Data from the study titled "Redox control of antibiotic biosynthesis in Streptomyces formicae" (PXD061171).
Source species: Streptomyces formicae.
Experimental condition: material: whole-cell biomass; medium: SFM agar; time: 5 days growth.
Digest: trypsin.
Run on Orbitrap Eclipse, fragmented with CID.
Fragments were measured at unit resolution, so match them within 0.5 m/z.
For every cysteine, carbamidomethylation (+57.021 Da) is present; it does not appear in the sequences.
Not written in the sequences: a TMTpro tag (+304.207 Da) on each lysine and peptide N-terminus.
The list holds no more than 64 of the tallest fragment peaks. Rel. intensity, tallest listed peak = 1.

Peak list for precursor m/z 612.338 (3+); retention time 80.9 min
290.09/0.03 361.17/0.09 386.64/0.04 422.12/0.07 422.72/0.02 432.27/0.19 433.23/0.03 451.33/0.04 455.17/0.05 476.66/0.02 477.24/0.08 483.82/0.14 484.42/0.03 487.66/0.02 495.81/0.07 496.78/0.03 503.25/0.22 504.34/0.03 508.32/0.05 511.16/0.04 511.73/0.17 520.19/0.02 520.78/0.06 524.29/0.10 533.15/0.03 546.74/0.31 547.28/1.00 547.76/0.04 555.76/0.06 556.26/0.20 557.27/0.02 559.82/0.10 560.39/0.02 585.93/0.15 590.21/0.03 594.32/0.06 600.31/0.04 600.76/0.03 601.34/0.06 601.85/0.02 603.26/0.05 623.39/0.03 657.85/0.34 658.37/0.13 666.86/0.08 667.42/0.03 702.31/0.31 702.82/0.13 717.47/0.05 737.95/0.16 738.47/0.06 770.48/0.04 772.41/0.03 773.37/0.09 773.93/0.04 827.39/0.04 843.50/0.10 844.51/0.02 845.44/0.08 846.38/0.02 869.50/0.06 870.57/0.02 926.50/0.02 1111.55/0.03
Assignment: IEPGAAFGATLAAADR
Assignment confidence: firm
Chemical formula: C75[13C]7H132N20[15N]2O25
Intensity explained: 54%
Cleavages seen: 10 of 15
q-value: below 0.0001
Source protein: Acetoacetate decarboxylase (KY5_2595c, A0A291Q812)
Precursor neutral mass: 1833.992 Da
Fragment ions: 290.09 [y2]; 361.17 [y3]; 432.27 [y4]; 433.23 [y4+i]; 503.25 [y5]; 504.34 [y5+i]; 524.29 [b8^2]; 547.28 [b2]; 559.82 [b9^2]; 657.85 [b11-H2O^2]; 666.86 [b11^2]; 702.31 [b12^2]; 717.47 [y7]; 737.95 [b13^2]; 772.41 [b5]; 773.37 [b14^2]; 827.39 [y9-H2O]; 843.50 [b6]; 844.51 [b6+i]; 845.44 [y9]; 846.38 [y9+i]